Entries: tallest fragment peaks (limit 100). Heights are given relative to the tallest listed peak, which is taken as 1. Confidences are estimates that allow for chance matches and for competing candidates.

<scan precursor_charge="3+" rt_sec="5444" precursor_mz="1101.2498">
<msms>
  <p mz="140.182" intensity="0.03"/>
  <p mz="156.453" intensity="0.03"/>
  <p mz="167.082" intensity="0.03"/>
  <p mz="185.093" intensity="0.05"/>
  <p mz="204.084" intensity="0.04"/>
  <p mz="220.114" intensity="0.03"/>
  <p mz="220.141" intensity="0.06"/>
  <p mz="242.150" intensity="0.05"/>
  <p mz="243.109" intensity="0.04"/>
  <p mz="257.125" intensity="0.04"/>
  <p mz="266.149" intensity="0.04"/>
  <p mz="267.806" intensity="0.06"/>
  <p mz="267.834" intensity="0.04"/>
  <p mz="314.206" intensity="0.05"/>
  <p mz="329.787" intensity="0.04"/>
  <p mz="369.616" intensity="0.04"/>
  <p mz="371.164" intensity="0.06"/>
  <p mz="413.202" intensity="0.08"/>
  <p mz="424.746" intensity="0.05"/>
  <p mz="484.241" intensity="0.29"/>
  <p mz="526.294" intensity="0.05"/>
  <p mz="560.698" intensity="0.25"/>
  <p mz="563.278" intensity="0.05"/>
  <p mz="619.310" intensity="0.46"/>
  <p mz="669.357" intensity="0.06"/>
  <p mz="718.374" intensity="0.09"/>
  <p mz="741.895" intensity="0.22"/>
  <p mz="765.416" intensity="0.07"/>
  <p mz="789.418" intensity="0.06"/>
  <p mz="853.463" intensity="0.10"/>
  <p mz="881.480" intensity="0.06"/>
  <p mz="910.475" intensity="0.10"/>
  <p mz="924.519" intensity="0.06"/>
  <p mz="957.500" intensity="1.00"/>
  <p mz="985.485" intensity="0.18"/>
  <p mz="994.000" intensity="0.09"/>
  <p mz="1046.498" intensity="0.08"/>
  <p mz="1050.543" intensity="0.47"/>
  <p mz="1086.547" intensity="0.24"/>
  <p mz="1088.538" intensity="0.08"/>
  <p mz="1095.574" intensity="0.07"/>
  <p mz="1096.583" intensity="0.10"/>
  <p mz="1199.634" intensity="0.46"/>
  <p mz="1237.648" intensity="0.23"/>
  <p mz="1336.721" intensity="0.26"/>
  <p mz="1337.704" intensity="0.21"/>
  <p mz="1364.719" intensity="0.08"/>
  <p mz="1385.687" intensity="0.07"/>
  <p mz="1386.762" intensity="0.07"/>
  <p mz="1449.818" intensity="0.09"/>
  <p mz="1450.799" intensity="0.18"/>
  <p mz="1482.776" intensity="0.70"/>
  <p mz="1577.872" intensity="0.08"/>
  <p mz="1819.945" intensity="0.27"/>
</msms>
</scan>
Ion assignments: 619.310 = y7, 718.374 = y8 +V, 789.418 = y9 +A, 957.500 = y11 +PA, 1086.547 = y12 +E, 1199.634 = y13 +L, 1482.776 = y16 +PSV, 741.895 = y16²⁺, 413.202 = b4, 484.241 = b5 +A, 1237.648 = b13, 1336.721 = b14 +V, 1449.818 = b15 +L, 1577.872 = b16 +Q, 853.463 = b17²⁺ +Q, 1819.945 = b18 +N, 910.475 = b18²⁺, 994.000 = b20-NH3²⁺, 185.093 = a2, 1095.574 = precursor-NH3³⁺, 242.150 = internal LQ, 243.109 = internal QN, 257.125 = internal QQ
Candidate sequences:
#1 [Gln->pyro-Glu]-QTSLAGEKPTLGAVLQQNPSVLEPAAVGGEAASK: strong
Monoisotopic mass: 3300.7201 Da | Precursor error: +2.2 ppm | Bonds covered: 14 of 33 | Organism: Homo sapiens | Measured neutral mass: 3300.728 Da

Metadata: The origin of the sample is Homo sapiens. The sample: strain: NB4; material: cells; medium: RPMI-1640; method: label-free nanoLC-MS/MS, Q Exactive, Top10 HCD. Enzyme: trypsin. Fragmentation = HCD.